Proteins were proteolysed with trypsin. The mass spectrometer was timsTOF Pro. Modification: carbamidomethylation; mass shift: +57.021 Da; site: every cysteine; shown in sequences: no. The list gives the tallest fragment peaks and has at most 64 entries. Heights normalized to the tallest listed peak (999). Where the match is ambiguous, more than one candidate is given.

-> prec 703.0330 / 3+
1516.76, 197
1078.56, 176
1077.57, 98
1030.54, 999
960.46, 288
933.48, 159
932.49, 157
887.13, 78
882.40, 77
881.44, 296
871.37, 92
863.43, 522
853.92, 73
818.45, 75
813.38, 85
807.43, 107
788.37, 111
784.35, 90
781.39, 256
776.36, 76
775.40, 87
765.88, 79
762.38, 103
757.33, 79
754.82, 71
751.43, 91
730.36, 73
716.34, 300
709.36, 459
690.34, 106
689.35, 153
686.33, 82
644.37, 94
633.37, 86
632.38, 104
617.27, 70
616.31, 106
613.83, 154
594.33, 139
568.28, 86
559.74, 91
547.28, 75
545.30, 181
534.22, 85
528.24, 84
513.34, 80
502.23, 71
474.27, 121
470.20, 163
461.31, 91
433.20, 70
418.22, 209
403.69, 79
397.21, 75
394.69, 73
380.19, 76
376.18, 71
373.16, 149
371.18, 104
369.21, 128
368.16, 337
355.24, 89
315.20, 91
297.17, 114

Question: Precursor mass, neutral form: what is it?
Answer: The m/z less the proton mass (1.00728), all multiplied by 3, is 2106.077 Da.

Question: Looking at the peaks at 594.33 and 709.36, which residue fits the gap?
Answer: The interval measures 115.03 and matches aspartate (D), residue mass 115.03.

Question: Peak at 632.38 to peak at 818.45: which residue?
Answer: Gap 186.07: tryptophan (W), residue mass 186.08.

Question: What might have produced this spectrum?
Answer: THEIIDATPVPDWAFVAPK, high

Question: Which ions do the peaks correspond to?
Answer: y(3) at 315.20 | y(6) at 632.38 | y(7) at 818.45 | y(8) at 933.48 | y(9) at 1030.54 | y(11)(2+) at 613.83 | b(3) at 368.16 | b(5) at 594.33 | b(6) at 709.36 | b(8) at 881.44 | b(10) at 1077.57 | b(7)-H2O at 762.38 | b(8)-H2O at 863.43 | internal ATPV at 369.21 | internal HEI at 380.19 | internal PDWAF at 617.27

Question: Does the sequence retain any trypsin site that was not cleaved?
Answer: There are none.

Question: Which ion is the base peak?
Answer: The peak at m/z 1030.54 is assigned to y(9), which represents the last 9 residues (PDWAFVAPK), charge 1+.